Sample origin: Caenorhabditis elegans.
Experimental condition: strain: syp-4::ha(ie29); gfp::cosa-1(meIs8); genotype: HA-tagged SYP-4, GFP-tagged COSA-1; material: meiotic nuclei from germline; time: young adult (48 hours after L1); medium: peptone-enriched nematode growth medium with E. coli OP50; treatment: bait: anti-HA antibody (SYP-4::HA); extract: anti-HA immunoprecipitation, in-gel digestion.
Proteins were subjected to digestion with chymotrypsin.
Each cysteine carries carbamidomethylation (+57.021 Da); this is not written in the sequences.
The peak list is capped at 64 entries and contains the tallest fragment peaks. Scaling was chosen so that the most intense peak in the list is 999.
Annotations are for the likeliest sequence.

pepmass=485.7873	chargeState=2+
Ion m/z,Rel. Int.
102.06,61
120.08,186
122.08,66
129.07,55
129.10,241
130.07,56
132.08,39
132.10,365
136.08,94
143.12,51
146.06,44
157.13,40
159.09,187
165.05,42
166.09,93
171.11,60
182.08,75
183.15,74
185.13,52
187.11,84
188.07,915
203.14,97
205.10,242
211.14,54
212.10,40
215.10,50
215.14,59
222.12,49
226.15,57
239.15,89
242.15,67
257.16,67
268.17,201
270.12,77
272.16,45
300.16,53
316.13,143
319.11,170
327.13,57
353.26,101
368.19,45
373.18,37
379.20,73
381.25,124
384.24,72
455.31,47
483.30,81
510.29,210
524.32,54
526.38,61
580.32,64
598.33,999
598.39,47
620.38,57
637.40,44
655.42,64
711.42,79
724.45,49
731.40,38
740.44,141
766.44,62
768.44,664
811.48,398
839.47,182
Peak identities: y1 +L 132.10, y2 +A 203.14, b3 +RNI 384.24, b4 +V 483.30, b5 +D 598.33, b6 +I 711.42, b7 +G 768.44, b8 +A 839.47, y2-H2O 185.13, y3-H2O 242.15, b5-H2O 580.32, a4 455.31, a7 740.44, a8 811.48
Match: RNIVDIGAL
Certainty: 99%
Theoretical neutral mass: 969.5607 Da
Share of listed intensity explained: 40%
From protein: Mitochondrial import inner membrane translocase subunit Tim29 (CELE_R04F11.5, Q8WQD7)
Protein positions: 148-156
Precursor neutral mass: 969.560 Da
Stretches of unproven order: R1-I3